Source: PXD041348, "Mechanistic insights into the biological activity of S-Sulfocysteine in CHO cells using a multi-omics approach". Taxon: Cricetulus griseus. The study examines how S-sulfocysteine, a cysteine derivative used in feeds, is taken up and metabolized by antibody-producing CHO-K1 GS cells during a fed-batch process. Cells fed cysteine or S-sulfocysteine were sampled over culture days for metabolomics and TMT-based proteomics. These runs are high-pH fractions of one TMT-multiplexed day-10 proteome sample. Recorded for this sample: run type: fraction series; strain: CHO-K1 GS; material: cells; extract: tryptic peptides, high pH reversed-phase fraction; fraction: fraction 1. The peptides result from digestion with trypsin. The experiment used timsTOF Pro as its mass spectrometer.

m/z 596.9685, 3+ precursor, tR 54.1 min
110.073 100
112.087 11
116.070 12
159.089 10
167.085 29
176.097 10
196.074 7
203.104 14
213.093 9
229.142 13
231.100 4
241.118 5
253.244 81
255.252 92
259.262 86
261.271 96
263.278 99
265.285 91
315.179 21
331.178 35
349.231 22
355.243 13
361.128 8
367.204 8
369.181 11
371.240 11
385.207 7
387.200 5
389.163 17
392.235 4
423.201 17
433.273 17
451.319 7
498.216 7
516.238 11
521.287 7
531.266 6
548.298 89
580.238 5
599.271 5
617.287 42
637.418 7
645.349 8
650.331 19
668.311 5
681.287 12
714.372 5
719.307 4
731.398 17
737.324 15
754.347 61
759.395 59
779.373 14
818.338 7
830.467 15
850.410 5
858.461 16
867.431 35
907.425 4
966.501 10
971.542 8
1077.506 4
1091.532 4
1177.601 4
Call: [+304.2071]-QDPNVLHTEEM[+15.9949]R, secure
Monoisotopic mass: 1787.8797 Da; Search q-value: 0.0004; From protein: Hsc70-interacting protein (St13, A0A8C2MK02); Location: 18-29; Measured neutral mass: 1787.884 Da
Fragment annotation: imm. H at 110.073; b2 at 548.298; y6-64 at 754.347; b4 at 759.395; y5-64 at 617.287; y7-64 at 867.431; b1 at 433.273; a4 at 731.398; b5 at 858.461; a5 at 830.467; y5 at 681.287; y4-64 at 516.238; imm. R-17 at 112.087; y8-64 at 966.501; b6 at 971.542; b3 at 645.349; y6 at 818.338; b2-17 at 531.266; y3-64 at 387.200; y4 at 580.238
Likely interfering peptide: [+304.2071]-SEEEQSSASVK[+304.2071] [z=3] - y1 at 451.319; b2 at 521.287; y3 at 637.418; b3 at 650.331; b4 at 779.373; b5 at 907.425